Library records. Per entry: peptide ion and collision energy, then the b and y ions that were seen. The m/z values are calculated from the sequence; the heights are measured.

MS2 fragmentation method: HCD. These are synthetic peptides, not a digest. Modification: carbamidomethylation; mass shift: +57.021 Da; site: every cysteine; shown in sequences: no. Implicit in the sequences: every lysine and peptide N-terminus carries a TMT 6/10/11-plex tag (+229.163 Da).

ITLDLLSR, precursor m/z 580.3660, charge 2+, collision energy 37
```
(985.613,9) [b(7)]
(898.581,15) [b(6)]
(817.478,32) [y(7)]
(785.497,43) [b(5)]
(716.430,6) [y(6)]
(672.413,100) [b(4)]
(603.346,6) [y(5)]
(557.386,7) [b(3)]
(488.319,84) [y(4)]
(444.302,11) [b(2)]
(375.235,3) [y(3)]
(343.254,22) [b(1)]
(262.151,5) [y(2)]
(175.119,35) [y(1)]
```

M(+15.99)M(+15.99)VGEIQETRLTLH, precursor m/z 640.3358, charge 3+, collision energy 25
```
(997.543,10) [y(8)]
(922.458,5) [b(6)]
(882.465,100) [b(13) 2+]
(869.484,10) [y(7)]
(825.923,18) [b(12) 2+]
(809.373,18) [b(5)]
(775.399,5) [b(11) 2+]
(740.441,5) [y(6)]
(718.857,3) [b(10) 2+]
(623.309,3) [b(3)]
(555.817,13) [y(9) 2+]
(499.275,5) [y(8) 2+]
(370.724,5) [y(6) 2+]
(269.161,5) [y(2)]
(156.077,59) [y(1)]
```

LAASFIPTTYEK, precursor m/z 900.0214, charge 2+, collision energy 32
```
(1456.788,8) [y(11)]
(1423.767,3) [b(11)]
(1385.751,7) [y(10)]
(1314.714,9) [y(9)]
(1227.682,6) [y(8)]
(1131.661,2) [b(9)]
(1080.614,13) [y(7)]
(1030.613,2) [b(8)]
(967.530,100) [y(6)]
(870.477,4) [y(5)]
(832.513,71) [b(6)]
(769.429,8) [y(4)]
(719.429,55) [b(5)]
(668.382,11) [y(3)]
(572.361,29) [b(4)]
(505.318,12) [y(2)]
(485.328,28) [b(3)]
(484.269,1) [y(6) 2+]
(414.291,30) [b(2)]
(376.276,29) [y(1)]
(343.254,32) [b(1)]
```

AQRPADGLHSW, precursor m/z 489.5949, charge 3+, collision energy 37
```
(1038.589,14) [b(8)]
(925.505,14) [b(7)]
(868.484,11) [b(6)]
(631.844,4) [b(10) 2+]
(588.328,16) [b(9) 2+]
(585.367,3) [b(3)]
(519.798,100) [b(8) 2+]
(463.256,66) [b(7) 2+]
(434.746,41) [b(6) 2+]
(429.266,5) [b(2)]
(429.188,2) [y(3)]
(377.232,1) [b(5) 2+]
(301.207,6) [b(1)]
(293.187,5) [b(3) 2+]
(292.129,20) [y(2)]
(205.097,24) [y(1)]
```

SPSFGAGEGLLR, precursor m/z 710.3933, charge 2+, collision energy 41
```
(1132.584,9) [b(10)]
(1103.584,71) [y(11)]
(1019.500,43) [b(9)]
(1006.532,22) [y(10)]
(962.478,21) [b(8)]
(919.500,19) [y(9)]
(833.435,22) [b(7)]
(776.414,21) [b(6)]
(772.431,24) [y(8)]
(715.410,7) [y(7)]
(705.377,33) [b(5)]
(648.355,15) [b(4)]
(644.373,11) [y(6)]
(587.351,3) [y(5)]
(501.287,15) [b(3)]
(458.309,64) [y(4)]
(401.287,4) [y(3)]
(317.202,79) [b(1)]
(288.203,13) [y(2)]
(175.119,100) [y(1)]
```

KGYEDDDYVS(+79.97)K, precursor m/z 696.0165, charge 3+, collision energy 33
```
(1281.636,2) [b(7)]
(920.433,2) [y(5)]
(805.406,3) [y(4)]
(772.388,8) [b(9) 2+]
(722.853,24) [b(8) 2+]
(642.343,12) [y(3)]
(641.322,100) [b(7) 2+]
(587.428,2) [b(1)]
(583.808,46) [b(6) 2+]
(543.274,4) [y(2)]
(526.295,49) [b(5) 2+]
(468.781,15) [b(4) 2+]
(404.260,7) [b(3) 2+]
(376.276,18) [y(1)]
(322.728,2) [b(2) 2+]
(294.218,4) [b(1) 2+]
```